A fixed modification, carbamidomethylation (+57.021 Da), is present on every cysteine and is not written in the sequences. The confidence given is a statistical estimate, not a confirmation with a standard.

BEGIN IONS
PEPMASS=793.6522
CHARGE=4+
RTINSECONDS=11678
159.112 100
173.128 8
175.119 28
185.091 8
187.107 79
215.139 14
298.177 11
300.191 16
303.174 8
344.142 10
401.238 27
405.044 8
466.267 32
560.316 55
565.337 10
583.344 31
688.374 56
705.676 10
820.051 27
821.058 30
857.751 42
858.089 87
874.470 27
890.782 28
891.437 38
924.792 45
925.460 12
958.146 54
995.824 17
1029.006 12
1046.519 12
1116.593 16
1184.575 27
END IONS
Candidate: unknown
Precursor neutral mass: 3170.580 Da

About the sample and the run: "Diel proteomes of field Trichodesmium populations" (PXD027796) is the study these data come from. For digestion, trypsin was used. Measurements were performed with Q Exactive HF as the instrument.